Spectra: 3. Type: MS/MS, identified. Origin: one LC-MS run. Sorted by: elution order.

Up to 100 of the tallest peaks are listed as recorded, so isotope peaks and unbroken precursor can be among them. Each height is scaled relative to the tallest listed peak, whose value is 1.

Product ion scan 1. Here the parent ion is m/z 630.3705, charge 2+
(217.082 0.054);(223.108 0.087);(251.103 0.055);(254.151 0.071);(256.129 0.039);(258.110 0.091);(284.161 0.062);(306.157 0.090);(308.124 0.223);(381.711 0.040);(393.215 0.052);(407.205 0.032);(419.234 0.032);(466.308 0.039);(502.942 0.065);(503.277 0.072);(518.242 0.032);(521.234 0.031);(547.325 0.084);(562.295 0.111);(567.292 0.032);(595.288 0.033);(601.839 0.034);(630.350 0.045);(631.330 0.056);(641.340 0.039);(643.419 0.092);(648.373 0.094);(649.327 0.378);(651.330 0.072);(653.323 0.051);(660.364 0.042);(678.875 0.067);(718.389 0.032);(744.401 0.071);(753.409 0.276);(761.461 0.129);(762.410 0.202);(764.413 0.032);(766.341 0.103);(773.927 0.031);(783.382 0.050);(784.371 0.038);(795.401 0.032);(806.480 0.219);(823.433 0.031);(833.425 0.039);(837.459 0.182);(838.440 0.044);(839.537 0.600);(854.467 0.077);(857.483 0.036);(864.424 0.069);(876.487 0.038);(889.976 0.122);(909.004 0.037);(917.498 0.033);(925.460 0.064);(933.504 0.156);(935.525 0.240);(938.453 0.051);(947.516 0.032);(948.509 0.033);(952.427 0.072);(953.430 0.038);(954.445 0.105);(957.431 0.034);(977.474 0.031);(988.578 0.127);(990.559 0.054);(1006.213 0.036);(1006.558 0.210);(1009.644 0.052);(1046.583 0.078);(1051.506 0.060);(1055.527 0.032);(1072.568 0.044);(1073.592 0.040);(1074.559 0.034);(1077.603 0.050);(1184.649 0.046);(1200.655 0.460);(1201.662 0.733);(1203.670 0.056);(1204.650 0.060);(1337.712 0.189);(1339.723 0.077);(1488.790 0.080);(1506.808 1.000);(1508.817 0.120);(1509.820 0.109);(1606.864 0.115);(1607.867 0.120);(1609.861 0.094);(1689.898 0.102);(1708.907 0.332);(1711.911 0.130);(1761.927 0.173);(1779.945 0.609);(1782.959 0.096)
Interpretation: SYGLPVVVAINK - probable, 90%
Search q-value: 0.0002
Stretches of unproven order: S1-Y2, P5-V6, V7-K12
Identified fragments:
  839.537 y8
  308.124 b3
  643.419 y6
  223.108 a2
  251.103 b2
  1009.644 y10

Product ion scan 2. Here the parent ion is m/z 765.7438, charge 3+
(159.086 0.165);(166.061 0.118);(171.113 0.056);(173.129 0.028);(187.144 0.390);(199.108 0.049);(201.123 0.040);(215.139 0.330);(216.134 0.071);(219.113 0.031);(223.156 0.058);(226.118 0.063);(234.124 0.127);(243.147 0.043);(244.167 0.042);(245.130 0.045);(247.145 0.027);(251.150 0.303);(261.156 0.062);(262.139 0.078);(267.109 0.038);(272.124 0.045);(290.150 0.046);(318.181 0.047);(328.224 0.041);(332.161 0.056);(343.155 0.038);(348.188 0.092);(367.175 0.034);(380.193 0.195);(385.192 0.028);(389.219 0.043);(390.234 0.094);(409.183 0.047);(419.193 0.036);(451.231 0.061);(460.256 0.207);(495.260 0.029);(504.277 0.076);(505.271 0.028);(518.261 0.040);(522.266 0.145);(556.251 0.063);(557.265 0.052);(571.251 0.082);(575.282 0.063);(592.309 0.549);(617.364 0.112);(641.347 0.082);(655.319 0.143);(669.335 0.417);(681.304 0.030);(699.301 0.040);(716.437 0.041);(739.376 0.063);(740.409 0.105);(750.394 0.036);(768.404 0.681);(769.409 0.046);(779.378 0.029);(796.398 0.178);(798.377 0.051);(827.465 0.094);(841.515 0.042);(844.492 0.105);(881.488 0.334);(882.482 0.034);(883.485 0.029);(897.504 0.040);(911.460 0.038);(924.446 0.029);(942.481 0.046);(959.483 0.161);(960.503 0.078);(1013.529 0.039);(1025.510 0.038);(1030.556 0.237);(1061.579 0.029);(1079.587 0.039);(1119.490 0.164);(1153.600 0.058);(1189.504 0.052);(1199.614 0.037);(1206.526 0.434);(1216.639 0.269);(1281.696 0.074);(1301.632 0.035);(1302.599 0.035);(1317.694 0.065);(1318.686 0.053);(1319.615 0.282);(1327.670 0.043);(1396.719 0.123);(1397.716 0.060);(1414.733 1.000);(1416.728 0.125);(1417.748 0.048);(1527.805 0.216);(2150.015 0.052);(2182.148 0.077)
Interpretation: IHEAAFVLPTWADQVLNKKD - secure, 99%
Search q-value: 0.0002
Stretches of unproven order: A12-D13, K19-D20
Identified fragments:
  1414.733 y12
  768.404 b7
  669.335 b6
  881.488 b8
  251.150 b2
  1216.639 y10
  1030.556 y9
  1527.805 y13
  380.193 b3
  522.266 b5
  1396.719 y12-H2O
  617.364 y5
  740.409 a7
  844.492 y7
  827.465 y7-NH3
  390.234 y3
  571.251 PTWAD internal
  262.139 y2
  2182.148 y19
  504.277 y4
  1317.694 y11
  226.118 b4++
  451.231 b4
  1397.716 y12-H2O isotope
  223.156 a2
  171.113 PT-CO internal
  199.108 PT internal
  409.183 HEAA internal
  318.181 AFV internal
  942.481 y8-NH3
  769.409 b7 isotope
  290.150 AAF internal
  272.124 EAA internal
  243.147 NK internal
  389.219 AAFV internal
  716.437 y6
  1013.529 y9-NH3
  1079.587 b10
  267.109 HE internal
  1199.614 y10-NH3
  419.193 EAAF internal
  750.394 b7-H2O
  219.113 AF internal
  1061.579 b10-H2O
  247.145 FV internal

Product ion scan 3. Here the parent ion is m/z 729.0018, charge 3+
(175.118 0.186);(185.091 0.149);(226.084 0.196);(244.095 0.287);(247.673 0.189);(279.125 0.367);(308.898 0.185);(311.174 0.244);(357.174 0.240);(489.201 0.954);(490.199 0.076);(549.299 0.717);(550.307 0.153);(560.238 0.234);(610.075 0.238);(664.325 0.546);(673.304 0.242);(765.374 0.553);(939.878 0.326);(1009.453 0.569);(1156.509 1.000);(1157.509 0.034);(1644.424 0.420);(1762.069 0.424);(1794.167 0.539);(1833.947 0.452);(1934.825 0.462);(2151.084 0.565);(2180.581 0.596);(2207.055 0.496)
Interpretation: ENIAPFEDIFDETDSSVTR - probable, 90%
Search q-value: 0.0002
Stretches of unproven order: E1-N2, A4-I9, F10-E12, S15-T18
Identified fragments:
  1156.509 y10
  489.201 PFED internal
  549.299 y5
  765.374 y7
  664.325 y6
  244.095 b2
  357.174 b3
  226.084 b2-H2O
  175.118 y1
  550.307 y5 isotope
  1157.509 y10 isotope

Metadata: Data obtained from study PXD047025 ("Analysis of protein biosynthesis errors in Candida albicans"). organism=Candida albicans. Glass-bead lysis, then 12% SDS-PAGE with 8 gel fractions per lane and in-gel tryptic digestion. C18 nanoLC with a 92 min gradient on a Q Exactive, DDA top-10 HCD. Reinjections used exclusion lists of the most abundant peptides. Conditions of this sample: strain: T0; genotype: wild type; material: cells; medium: YPD; time: exponential phase (OD 1.0-1.5). The protease here was trypsin. Tandem mass spectra were obtained on Q Exactive.